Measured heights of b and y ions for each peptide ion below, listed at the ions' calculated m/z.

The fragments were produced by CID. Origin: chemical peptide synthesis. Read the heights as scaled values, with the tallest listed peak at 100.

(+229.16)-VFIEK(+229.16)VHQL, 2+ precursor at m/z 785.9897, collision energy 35
248.65=1.00 (y4 2+)
329.24=11.00 (b1)
397.22=7.00 (y3)
476.31=11.00 (b2)
496.29=1.00 (y4)
538.35=12.00 (b5 2+)
587.88=18.99 (b6 2+)
589.39=9.00 (b3)
621.87=2.00 (y8 2+)
656.41=75.00 (b7 2+)
718.43=15.00 (b4)
720.44=100.00 (b8 2+)
853.55=14.00 (y5)
982.59=12.00 (y6)
1075.69=10.00 (b5)
1095.67=10.00 (y7)
1174.76=18.99 (b6)
1242.74=21.00 (y8)
1311.82=3.00 (b7)

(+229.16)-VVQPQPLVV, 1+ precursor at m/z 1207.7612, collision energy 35
427.29=5.00 (y4)
428.31=10.00 (b2)
555.35=2.00 (y5)
556.37=52.00 (b3)
652.40=13.00 (y6)
653.42=4.00 (b4)
780.46=5.00 (y7)
781.48=62.01 (b5)
878.53=3.00 (b6)
879.53=2.00 (y8)
991.61=36.01 (b7)
1090.68=100.00 (b8)

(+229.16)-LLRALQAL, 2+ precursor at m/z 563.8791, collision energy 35
203.14=6.00 (y2)
331.20=2.00 (y3)
342.24=7.00 (b4 2+)
343.25=12.00 (b1)
398.78=12.00 (b5 2+)
444.28=2.00 (y4)
456.34=11.00 (b2)
462.81=100.00 (b6 2+)
498.33=93.02 (b7 2+)
515.32=1.00 (y5)
612.44=5.00 (b3)
671.42=7.00 (y6)
683.48=2.00 (b4)
784.50=25.00 (y7)
796.56=10.00 (b5)
924.62=14.00 (b6)
995.66=4.00 (b7)

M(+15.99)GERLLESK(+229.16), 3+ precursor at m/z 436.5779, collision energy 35
232.16=20.00 (y2 2+)
296.68=6.67 (y3 2+)
302.15=13.33 (b5 2+)
358.69=53.32 (b6 2+)
376.28=39.99 (y1)
409.76=86.67 (y5 2+)
423.21=100.00 (b7 2+)
463.31=79.98 (y2)
466.73=20.00 (b8 2+)
487.81=13.33 (y6 2+)
490.21=6.67 (b4)
552.33=13.33 (y7 2+)
580.85=13.33 (y8 2+)
592.35=60.01 (y3)
603.29=13.33 (b5)
716.38=20.00 (b6)

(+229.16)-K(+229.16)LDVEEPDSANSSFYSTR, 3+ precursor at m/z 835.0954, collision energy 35
294.22=2.00 (b1 2+)
350.76=3.00 (b2 2+)
363.20=5.00 (y3)
408.27=100.00 (b3 2+)
457.81=10.00 (b4 2+)
522.33=47.00 (b5 2+)
526.26=10.00 (y4)
560.26=3.00 (y10 2+)
586.85=87.01 (b6 2+)
587.43=32.01 (b1)
617.77=1.00 (y11 2+)
635.38=5.00 (b7 2+)
666.30=22.00 (y12 2+)
673.33=13.00 (y5)
692.89=72.02 (b8 2+)
700.51=3.00 (b2)
730.82=4.00 (y13 2+)
736.41=16.00 (b9 2+)
760.36=18.01 (y6)
771.92=22.00 (b10 2+)
795.34=3.00 (y14 2+)
815.54=16.00 (b3)
828.95=4.00 (b11 2+)
847.39=13.00 (y7)
872.46=10.00 (b12 2+)
902.39=1.00 (y16 2+)
914.61=5.00 (b4)
915.98=5.00 (b13 2+)
961.44=25.00 (y8)
989.51=5.00 (b14 2+)
1032.47=15.00 (y9)
1043.65=13.00 (b5)
1071.04=5.00 (b15 2+)
1114.56=4.00 (b16 2+)
1119.51=49.00 (y10)
1165.08=9.00 (b17 2+)
1172.69=41.99 (b6)
1234.53=5.00 (y11)
1269.75=1.00 (b7)
1331.59=60.01 (y12)
1384.77=1.00 (b8)
1460.63=8.00 (y13)
1589.67=3.00 (y14)
1688.74=18.01 (y15)
1803.77=1.00 (y16)

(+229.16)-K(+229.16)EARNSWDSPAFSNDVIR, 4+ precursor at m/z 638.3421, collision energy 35
288.20=2.00 (y2)
358.74=3.00 (b2 2+)
382.23=2.00 (b6 3+)
387.27=8.00 (y3)
425.72=2.00 (y7 2+)
444.26=2.00 (b7 3+)
472.31=1.00 (b4 2+)
482.60=100.00 (b8 3+)
502.30=9.00 (y4)
509.77=10.00 (y9 2+)
511.61=25.00 (b9 3+)
529.33=2.00 (b5 2+)
543.96=18.01 (b10 3+)
553.29=3.00 (y10 2+)
567.64=41.99 (b11 3+)
572.85=1.00 (b6 2+)
587.43=2.00 (b1)
588.62=5.00 (y15 3+)
610.80=4.00 (y11 2+)
612.30=3.00 (y16 3+)
616.34=27.00 (y5)
645.68=2.00 (b13 3+)
665.89=2.00 (b7 2+)
683.69=3.00 (b14 3+)
703.37=25.00 (y6)
716.47=7.00 (b2)
722.03=25.00 (b15 3+)
723.40=27.00 (b8 2+)
755.06=4.00 (b16 3+)
766.91=26.00 (b9 2+)
787.51=1.00 (b3)
792.75=2.00 (b17 3+)
815.44=2.00 (b10 2+)
850.44=37.99 (y7)
917.95=2.00 (y16 2+)
921.48=9.00 (y8)
924.49=5.00 (b12 2+)
968.01=1.00 (b13 2+)
1018.53=6.00 (y9)
1082.54=2.00 (b15 2+)
1105.56=11.00 (y10)
1132.08=1.00 (b16 2+)

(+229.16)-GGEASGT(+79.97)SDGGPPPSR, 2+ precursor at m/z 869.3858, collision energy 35
287.19=2.00 (b1)
344.21=1.00 (b2)
359.20=1.00 (y3)
456.26=1.00 (y4)
473.26=8.00 (b3)
544.29=5.00 (b4)
553.31=15.00 (y5)
554.23=4.00 (y11 2+)
610.33=9.00 (y6)
631.32=6.00 (b5)
633.26=1.00 (y13 2+)
667.35=100.00 (y7)
688.35=1.00 (b6)
697.78=4.00 (y14 2+)
726.29=3.00 (y15 2+)
782.38=7.00 (y8)
956.39=1.00 (b8)
1050.43=1.00 (y10)
1071.42=39.99 (b9)
1128.44=2.00 (b10)
1185.46=10.00 (b11)
1194.48=1.00 (y12)
1265.52=4.00 (y13)
1282.52=2.00 (b12)
1563.65=2.00 (b15)

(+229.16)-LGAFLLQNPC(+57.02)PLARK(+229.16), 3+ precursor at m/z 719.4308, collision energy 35
266.69=1.35 (y2 2+)
343.25=27.03 (b1)
376.28=21.62 (y1)
400.28=18.92 (b2)
407.28=16.21 (y5 2+)
471.31=31.08 (b3)
487.29=4.05 (y6 2+)
532.38=4.05 (y2)
535.82=100.00 (y7 2+)
592.84=31.08 (y8 2+)
603.41=9.46 (y3)
618.38=63.53 (b4)
656.87=25.68 (y9 2+)
713.41=10.81 (y10 2+)
731.47=70.26 (b5)
769.96=25.68 (y11 2+)
813.55=31.08 (y5)
843.49=50.00 (y12 2+)
844.55=68.90 (b6)
879.01=29.74 (y13 2+)
891.01=22.97 (b14 2+)
907.52=77.05 (y14 2+)
972.61=32.42 (b7)
973.58=24.33 (y6)
1070.63=56.74 (y7)
1086.65=43.24 (b8)
1183.70=1.35 (b9)
1184.68=17.57 (y8)
1312.74=8.11 (y9)
1343.73=5.40 (b10)
1425.82=4.05 (y10)
1538.90=1.35 (y11)
1624.91=1.35 (b13)